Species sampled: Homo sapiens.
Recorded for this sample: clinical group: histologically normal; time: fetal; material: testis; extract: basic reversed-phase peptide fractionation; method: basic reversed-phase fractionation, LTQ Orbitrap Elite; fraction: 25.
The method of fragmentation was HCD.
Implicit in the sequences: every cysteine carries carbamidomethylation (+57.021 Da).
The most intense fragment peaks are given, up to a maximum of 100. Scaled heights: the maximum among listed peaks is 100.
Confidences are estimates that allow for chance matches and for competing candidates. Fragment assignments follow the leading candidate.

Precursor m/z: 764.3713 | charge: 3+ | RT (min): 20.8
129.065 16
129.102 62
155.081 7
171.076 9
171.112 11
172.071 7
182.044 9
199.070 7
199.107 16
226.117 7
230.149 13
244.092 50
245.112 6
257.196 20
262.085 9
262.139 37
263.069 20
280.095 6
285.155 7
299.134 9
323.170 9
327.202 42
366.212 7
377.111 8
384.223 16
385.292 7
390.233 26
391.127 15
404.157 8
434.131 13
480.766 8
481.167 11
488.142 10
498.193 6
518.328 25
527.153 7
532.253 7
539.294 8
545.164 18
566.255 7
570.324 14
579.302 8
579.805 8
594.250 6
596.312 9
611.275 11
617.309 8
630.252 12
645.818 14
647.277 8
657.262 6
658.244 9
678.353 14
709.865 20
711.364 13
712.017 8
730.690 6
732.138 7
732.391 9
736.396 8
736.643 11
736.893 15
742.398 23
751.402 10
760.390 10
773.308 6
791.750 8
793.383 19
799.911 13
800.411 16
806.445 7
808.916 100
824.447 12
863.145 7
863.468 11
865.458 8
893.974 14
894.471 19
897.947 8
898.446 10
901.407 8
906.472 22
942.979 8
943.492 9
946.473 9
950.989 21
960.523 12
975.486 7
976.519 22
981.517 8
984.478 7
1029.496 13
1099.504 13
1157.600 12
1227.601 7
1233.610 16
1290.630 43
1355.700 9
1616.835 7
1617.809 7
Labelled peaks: y2 +KD (262.139), y3 +K (390.233), y4 +K (518.328), y6 +CD (793.383), y7 +I (906.472), y10 +PTE (1233.610), y10++ (617.309), y11 +G (1290.630), y11++ (645.818), y12++ +K (709.865), y13++ +T (760.390), y14 +P (1616.835), y14++ (808.916), y15++ +L (865.458), y16++ +G (893.974), y17++ +N (950.989), b2 +GA (129.065), b3 +D (244.092), b4 +M[Oxidation] (391.127), y2-NH3 (245.112), y14-H2O++ (799.911), b5-NH3 (488.142), b6-CH4SO (498.193), b6-NH3 (545.164), b7-CH4SO (611.275), b7-H2O (657.262), b7-NH3 (658.244), GP internal (155.081), GL internal (171.112), NG internal (172.071), PT internal (199.107), TK internal (230.149), KK internal (257.196), M[Oxidation]N internal (262.085), DM[Oxidation] internal (263.069), NGL internal (285.155), PTK internal (327.202), DM[Oxidation]N internal (377.111), PTKG internal (384.223), KKK internal (385.292), CDK internal (404.157), DM[Oxidation]NG internal (434.131), CDKK internal (532.253), y14-H2O++ M+1 (800.411), y16++ M+1 (894.471)
ID: GADM[Oxidation]NGLPTKGPTEICDKKKD
Conf.: 99%
Could also be: none
PTMs: oxidation on M4; Formula: C94H159N27O35S2; Share of listed intensity explained: 58%; Organism: Homo sapiens